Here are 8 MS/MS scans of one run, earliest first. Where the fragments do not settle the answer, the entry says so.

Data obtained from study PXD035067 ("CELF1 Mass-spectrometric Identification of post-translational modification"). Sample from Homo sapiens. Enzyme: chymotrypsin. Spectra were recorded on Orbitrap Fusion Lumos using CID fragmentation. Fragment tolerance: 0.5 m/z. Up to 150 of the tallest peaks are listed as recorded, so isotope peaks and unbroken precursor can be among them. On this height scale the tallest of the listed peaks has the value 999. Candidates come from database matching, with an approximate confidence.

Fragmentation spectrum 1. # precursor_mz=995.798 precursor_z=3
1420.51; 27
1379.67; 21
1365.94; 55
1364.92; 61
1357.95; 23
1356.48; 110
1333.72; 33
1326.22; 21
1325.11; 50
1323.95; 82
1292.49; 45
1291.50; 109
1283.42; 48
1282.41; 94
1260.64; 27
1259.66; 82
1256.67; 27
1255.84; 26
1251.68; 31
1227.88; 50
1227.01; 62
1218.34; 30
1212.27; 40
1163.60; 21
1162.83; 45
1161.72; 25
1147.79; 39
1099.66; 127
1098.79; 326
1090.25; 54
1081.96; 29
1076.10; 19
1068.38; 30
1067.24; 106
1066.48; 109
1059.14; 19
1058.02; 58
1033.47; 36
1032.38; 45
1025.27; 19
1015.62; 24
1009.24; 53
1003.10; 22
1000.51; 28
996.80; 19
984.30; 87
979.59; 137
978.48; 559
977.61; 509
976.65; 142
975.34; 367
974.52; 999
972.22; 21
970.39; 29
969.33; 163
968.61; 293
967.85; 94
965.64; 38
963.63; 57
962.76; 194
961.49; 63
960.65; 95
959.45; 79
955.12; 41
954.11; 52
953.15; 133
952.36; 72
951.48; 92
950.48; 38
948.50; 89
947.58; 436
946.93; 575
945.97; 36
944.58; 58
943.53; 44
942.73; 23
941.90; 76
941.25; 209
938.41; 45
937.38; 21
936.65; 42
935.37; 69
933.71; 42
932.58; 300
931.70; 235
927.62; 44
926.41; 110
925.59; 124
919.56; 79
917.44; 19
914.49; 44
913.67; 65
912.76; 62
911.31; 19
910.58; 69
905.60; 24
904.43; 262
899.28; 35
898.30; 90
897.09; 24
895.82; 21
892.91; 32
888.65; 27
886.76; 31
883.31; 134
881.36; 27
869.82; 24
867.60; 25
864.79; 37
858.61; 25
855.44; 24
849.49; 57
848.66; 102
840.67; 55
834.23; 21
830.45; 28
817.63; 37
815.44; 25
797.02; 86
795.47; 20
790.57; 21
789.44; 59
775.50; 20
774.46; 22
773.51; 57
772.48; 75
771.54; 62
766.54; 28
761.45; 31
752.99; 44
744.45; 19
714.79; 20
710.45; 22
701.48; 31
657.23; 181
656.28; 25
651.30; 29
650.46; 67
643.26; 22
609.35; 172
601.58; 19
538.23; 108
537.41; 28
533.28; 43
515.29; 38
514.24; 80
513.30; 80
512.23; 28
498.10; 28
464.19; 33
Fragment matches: y4 = 533.28 | y6 +QK = 789.44 | y17^2 = 932.58 | y26^3 = 953.15 | b17^2 = 848.66 | b21^2 = 1098.79 | b26^3 = 946.93 | y7 or y16^2 = 904.43 | y24^2 or b24^2 = 1291.50 | y6 isotope = 790.57
Best hit: KKM(ox)ASEREGSGSSGTGEQKEDQKEEKQ as its M+1 isotope (very strong)
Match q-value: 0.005; Protein's organism: Homo sapiens

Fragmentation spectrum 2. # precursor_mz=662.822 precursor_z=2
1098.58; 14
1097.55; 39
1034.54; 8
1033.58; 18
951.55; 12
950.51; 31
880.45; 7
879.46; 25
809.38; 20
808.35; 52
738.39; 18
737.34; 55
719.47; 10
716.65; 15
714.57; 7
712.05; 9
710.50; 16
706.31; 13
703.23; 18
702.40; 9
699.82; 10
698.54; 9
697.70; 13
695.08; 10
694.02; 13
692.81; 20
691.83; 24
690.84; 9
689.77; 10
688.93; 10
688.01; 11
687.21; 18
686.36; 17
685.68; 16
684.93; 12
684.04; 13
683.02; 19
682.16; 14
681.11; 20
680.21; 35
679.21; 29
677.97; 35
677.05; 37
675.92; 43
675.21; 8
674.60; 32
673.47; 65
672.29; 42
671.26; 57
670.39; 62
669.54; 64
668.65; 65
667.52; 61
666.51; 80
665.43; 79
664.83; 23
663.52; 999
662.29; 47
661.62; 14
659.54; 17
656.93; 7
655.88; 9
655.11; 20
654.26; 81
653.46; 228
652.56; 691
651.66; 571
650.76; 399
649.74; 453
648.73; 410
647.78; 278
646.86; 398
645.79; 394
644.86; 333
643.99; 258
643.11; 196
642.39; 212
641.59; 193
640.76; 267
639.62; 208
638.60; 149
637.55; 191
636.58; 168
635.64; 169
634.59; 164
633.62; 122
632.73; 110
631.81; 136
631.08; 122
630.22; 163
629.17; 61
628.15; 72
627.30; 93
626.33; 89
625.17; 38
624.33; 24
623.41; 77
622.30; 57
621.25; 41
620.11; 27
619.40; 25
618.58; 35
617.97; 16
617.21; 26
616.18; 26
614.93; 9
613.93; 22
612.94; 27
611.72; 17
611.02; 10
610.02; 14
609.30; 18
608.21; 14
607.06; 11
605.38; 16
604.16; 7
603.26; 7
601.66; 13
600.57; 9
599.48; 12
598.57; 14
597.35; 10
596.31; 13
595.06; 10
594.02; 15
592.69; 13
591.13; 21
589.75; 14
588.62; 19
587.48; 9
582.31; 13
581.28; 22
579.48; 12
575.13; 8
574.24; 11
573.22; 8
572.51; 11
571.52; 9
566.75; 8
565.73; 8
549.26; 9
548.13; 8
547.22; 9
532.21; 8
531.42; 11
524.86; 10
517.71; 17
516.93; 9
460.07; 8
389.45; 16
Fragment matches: y7 = 623.41 | y9 +GG = 737.34 | y10 +A = 808.35 | y11 +A = 879.46 | y12 +A = 950.51 | y13 +M(ox) = 1097.55 | b7-H2O = 627.30 | y7 isotope = 624.33 | y9 isotope = 738.39 | y10 isotope = 809.38 | y11 isotope = 880.45 | y12 isotope = 951.55 | y13 isotope = 1098.58
Best hit: VKM(ox)AAAGGGGGGGRY (weak)

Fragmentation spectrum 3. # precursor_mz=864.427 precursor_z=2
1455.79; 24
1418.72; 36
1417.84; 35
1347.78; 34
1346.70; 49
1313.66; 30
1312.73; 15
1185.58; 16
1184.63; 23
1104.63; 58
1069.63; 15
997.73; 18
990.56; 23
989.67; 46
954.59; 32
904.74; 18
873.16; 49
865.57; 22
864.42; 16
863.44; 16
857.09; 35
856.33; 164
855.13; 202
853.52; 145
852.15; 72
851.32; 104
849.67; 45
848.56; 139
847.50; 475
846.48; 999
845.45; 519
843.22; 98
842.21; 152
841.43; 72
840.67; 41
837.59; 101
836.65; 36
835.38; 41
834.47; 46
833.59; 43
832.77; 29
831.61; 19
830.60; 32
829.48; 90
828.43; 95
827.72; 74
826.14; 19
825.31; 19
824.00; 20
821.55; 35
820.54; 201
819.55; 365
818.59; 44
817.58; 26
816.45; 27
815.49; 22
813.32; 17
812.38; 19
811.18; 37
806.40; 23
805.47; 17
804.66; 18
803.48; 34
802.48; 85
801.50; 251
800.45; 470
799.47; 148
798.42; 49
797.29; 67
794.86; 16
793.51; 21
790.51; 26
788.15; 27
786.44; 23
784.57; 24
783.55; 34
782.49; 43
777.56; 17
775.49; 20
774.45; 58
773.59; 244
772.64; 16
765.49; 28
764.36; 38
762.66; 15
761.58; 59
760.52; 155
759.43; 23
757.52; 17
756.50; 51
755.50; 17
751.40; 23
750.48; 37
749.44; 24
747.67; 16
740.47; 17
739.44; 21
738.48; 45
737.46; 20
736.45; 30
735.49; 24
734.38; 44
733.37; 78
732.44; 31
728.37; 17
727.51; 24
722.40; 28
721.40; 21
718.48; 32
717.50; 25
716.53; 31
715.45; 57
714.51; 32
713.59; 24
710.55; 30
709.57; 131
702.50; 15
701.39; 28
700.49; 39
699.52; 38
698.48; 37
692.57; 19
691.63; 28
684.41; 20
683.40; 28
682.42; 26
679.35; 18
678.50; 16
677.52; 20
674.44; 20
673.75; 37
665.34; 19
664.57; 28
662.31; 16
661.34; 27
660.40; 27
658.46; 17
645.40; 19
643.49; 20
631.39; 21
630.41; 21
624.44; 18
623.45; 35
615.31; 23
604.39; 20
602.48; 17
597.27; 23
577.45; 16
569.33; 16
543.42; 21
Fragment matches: y5 = 623.45 | y6 +D = 738.48 | y7 +D = 853.52 | b5 = 543.42 | b10 = 1104.63 | b12 +EI = 1346.70 | b13^2 +A = 709.57 | a6 = 630.41 | a8 = 846.48 | b7 or b14^2 = 773.59 | precursor-H2O^2 = 855.13 | y5 isotope = 624.44 | y6 isotope = 739.44 | b12 isotope = 1347.78
Best hit: SKAKKDDTDDEIAKY as its M+1 isotope (very strong)
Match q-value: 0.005; Protein's organism: Homo sapiens

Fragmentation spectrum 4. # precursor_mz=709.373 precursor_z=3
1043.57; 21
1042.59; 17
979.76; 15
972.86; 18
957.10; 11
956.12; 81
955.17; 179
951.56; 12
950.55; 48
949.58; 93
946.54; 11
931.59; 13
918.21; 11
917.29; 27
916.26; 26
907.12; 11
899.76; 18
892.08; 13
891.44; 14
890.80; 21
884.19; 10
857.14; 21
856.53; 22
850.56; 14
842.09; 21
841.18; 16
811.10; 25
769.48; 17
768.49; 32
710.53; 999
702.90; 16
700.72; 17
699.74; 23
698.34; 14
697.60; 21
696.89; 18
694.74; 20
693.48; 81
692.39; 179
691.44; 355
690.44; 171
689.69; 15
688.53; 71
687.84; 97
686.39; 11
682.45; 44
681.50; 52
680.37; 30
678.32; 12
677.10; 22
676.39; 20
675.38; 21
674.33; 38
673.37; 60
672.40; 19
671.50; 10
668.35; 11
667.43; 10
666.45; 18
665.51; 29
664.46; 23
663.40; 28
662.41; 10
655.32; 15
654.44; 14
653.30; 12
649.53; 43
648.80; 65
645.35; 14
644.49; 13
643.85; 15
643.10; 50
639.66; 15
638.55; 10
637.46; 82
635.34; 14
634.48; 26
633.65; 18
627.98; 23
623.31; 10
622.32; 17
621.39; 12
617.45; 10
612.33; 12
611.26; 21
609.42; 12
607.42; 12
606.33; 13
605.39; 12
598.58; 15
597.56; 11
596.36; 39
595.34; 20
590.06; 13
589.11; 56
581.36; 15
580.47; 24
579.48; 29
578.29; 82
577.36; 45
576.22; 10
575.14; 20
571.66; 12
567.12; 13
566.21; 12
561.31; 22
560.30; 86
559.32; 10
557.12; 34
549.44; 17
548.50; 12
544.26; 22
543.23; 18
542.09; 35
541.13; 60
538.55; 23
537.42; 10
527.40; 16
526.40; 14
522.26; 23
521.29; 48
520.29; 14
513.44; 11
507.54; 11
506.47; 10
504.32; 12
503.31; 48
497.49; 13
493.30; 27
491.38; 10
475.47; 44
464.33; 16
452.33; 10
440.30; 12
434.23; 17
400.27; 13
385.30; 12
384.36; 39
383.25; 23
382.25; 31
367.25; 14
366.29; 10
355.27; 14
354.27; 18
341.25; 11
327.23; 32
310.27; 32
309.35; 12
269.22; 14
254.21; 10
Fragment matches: no assignments
Best hit: none found

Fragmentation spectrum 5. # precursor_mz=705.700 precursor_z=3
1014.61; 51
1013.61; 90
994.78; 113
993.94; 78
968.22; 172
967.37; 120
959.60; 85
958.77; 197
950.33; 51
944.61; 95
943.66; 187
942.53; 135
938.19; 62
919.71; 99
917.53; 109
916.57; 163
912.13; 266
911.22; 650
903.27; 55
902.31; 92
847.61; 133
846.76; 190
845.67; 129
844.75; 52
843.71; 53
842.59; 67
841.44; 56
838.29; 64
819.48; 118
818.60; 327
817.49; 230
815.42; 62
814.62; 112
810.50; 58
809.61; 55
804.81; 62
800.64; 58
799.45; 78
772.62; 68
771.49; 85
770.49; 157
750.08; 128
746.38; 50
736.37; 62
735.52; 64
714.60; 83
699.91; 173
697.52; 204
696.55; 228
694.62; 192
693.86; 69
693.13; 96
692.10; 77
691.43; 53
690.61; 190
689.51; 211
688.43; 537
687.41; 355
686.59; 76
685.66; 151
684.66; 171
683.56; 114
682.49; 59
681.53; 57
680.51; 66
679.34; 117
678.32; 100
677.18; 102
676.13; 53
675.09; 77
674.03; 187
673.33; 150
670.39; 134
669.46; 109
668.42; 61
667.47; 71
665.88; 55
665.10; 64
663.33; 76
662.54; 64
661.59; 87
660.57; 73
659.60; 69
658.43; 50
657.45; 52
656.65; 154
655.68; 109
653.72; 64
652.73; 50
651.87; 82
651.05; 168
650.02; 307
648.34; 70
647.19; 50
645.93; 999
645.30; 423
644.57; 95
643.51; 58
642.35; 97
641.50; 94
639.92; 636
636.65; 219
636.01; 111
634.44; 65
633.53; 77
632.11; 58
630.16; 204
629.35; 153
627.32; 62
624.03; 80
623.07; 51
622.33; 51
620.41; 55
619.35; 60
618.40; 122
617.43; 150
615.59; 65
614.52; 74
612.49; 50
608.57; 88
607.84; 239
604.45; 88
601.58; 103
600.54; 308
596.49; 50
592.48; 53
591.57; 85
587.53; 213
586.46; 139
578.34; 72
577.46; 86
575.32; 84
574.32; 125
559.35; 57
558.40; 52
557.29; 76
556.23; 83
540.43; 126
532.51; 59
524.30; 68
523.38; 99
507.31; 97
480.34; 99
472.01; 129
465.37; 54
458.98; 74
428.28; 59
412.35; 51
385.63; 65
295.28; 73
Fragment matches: y2 +LY = 295.28 | y4 +GK = 480.34 | y5 +H = 617.43 | y6 +A = 688.43 | y7 +E = 817.49 | y8 +V = 916.57 | y10^2 +AW = 587.53 | y12^2 +GD = 673.33 | b7 = 770.49 | b9 +GD = 942.53 | b9^2 = 472.01 | b10 +A = 1013.61 | b10^2 = 507.31 | b11^2 +W = 600.54 | b12^2 +V = 650.02 | b13^2 +E = 714.60 | b14^2 +A = 750.08 | b15^2 +H = 818.60 | b17^2 +GK = 911.22 | y11^2 or b18^3 = 645.30 | precursor-H2O^3 = 699.91 | y6 isotope = 689.51 | b7 isotope = 771.49 | y8 isotope = 917.53 | b10 isotope = 1014.61
Best hit: KIVRASN(deam)GDAWVEAHGKLY (strong)
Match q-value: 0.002; Protein's organism: Homo sapiens

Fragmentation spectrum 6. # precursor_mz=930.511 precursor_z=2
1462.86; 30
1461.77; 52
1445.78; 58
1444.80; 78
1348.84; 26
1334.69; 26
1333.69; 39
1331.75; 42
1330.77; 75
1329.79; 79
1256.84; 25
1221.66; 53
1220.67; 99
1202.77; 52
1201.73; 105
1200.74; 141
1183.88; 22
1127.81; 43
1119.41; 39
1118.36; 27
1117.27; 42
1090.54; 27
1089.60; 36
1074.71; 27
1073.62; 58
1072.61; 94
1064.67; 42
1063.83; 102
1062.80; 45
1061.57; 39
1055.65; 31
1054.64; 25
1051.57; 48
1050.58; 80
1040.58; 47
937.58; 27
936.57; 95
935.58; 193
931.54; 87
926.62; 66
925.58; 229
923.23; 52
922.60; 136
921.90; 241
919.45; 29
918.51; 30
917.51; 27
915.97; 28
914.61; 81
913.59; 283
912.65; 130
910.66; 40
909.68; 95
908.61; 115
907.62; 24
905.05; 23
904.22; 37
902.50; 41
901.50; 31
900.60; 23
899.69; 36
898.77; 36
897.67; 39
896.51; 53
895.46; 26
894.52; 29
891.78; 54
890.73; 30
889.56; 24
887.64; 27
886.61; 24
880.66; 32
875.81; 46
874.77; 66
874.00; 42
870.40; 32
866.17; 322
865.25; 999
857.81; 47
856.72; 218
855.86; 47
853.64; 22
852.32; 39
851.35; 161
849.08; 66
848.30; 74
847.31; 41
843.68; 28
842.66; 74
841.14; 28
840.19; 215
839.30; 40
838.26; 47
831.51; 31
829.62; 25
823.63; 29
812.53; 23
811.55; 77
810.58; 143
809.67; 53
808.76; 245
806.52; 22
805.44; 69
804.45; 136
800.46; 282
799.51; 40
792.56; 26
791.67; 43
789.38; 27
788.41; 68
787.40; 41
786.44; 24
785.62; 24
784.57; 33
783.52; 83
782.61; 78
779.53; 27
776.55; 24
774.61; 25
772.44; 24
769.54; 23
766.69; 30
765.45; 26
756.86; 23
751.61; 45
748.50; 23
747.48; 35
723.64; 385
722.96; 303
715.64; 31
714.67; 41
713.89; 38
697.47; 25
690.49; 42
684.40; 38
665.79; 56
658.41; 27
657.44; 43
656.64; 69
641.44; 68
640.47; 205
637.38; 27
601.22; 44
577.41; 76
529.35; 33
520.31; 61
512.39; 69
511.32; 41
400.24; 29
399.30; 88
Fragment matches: y7 = 788.41 | y8 +F = 935.58 | y9 +D = 1050.58 | y11 +GI = 1220.67 | y12 +K = 1348.84 | b3 +RIE = 399.30 | b4 +L = 512.39 | b5 +K = 640.47 | b6 +G = 697.47 | b7 +I = 810.58 | b8 +D = 925.58 | b9 +F = 1072.61 | b10 +K = 1200.74 | b11 +E = 1329.79 | b12^2 +D = 722.96 | b14^2 +GN = 808.76 | b15^2 +I = 865.25 | y8-H2O = 917.51 | y8-NH3 = 918.51 | b8-H2O = 907.62 | b8-NH3 = 908.61 | b9-H2O = 1054.64 | b9-NH3 = 1055.65 | a7 = 782.61 | b3 isotope = 400.24 | b5 isotope = 641.44 | y7 isotope = 789.38 | b7 isotope = 811.55 | b8 isotope = 926.62 | y8 isotope = 936.57 | y9 isotope = 1051.57 | b9 isotope = 1073.62 | b10 isotope = 1201.73 | y11 isotope = 1221.66
Best hit: RIELKGIDFKEDGNIL (very strong)
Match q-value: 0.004; Protein's organism: Aequorea victoria; Specificity: one end was not made by the enzyme

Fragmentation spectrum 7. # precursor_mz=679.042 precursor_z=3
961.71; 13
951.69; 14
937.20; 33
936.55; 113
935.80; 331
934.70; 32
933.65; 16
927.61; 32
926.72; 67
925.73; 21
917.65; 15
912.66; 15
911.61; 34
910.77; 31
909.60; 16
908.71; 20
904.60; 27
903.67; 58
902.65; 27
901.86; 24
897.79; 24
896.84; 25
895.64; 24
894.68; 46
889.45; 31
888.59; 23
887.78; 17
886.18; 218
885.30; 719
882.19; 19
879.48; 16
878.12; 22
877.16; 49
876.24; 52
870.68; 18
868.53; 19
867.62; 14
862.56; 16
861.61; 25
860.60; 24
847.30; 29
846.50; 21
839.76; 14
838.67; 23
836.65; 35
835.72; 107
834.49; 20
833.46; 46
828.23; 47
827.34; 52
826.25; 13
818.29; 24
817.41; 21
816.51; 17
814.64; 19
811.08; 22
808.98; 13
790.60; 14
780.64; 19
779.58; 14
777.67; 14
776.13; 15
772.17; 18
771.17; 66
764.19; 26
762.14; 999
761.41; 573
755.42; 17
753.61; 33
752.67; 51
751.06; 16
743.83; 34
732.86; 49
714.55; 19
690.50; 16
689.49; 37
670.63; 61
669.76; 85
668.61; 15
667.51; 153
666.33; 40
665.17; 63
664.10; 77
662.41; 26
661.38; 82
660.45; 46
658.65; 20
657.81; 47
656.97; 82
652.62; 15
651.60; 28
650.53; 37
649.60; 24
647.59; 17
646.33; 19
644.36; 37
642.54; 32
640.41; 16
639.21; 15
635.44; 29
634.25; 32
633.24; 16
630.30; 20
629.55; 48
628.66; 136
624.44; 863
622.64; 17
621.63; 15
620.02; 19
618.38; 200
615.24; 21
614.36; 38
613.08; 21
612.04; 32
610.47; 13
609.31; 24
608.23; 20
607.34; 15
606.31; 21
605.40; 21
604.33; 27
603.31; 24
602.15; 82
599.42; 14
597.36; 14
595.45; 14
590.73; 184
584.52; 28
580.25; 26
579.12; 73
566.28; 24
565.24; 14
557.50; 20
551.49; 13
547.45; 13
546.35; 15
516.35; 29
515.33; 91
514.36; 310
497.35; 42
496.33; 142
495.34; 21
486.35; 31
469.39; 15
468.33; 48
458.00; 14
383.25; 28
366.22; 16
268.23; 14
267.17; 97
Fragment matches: y2 +TF = 267.17 | y4 +EV = 495.34 | y7 +PQI = 833.46 | y11^2 = 628.66 | y14^2 +PPA = 761.41 | b5 = 514.36 | b12^2 = 602.15 | b16^2 = 835.72 | b17^2 +V = 885.30 | b18^2 +T = 935.80 | b5-H2O = 496.33 | b5-H2O isotope = 497.35 | b5 isotope = 515.33 | y7 isotope = 834.49
Best hit: ELTGIPPAPR(me)GVPQIEVTF (strong)
Protein's organism: Homo sapiens

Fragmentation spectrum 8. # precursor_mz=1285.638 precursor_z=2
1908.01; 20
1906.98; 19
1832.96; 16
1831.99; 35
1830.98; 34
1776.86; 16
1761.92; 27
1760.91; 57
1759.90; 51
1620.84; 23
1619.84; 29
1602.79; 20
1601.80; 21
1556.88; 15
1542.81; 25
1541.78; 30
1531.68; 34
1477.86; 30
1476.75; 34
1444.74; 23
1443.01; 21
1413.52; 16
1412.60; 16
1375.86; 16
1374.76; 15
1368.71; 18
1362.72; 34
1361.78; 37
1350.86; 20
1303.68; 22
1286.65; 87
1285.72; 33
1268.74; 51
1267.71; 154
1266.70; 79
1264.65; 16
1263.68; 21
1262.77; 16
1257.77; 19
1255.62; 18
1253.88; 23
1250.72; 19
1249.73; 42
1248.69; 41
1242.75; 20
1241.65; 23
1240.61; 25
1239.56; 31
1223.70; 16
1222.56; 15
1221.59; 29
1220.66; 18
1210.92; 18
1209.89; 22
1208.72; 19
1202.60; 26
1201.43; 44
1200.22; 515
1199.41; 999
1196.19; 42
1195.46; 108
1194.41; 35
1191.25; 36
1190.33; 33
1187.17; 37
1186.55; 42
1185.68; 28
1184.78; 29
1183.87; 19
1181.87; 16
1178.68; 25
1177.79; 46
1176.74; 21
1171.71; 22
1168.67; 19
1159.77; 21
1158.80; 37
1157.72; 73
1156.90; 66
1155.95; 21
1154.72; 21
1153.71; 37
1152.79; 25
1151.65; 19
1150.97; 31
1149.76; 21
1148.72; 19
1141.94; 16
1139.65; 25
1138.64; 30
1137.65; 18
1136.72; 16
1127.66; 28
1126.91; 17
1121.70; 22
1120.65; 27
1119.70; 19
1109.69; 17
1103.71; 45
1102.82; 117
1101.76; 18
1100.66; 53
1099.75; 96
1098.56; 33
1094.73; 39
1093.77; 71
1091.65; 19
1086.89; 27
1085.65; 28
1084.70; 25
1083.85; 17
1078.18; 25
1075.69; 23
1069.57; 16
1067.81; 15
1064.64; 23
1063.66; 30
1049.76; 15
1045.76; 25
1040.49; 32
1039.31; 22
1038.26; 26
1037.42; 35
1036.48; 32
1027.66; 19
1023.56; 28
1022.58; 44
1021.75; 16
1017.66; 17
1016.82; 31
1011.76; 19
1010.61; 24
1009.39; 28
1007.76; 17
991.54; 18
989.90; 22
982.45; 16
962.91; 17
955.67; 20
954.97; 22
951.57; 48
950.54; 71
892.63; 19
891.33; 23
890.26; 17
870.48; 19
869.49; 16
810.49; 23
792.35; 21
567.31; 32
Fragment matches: y8 = 950.54 | y9 +I = 1063.66 | y10 +N = 1177.79 | y11 +A = 1248.69 | y12 +I = 1361.78 | y13 +D = 1476.75 | y16 +PSV = 1759.90 | y17 +A = 1830.98 | y22^2 = 1199.41 | b8 = 810.49 | b16 = 1619.84 | b8-H2O = 792.35 | b11-H2O = 1075.69 | b13-H2O = 1303.68 | b16-H2O = 1601.80 | y8 isotope = 951.57 | y9 isotope = 1064.64 | y10 isotope = 1178.68 | y12 isotope = 1362.72 | y13 isotope = 1477.86 | b16 isotope = 1620.84 | y16 isotope = 1760.91 | y17 isotope = 1831.99
Best hit: ATPPQEDAPSVDIANIRMPSLPSY as its M+1 isotope (strong)
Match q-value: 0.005; Protein's organism: Homo sapiens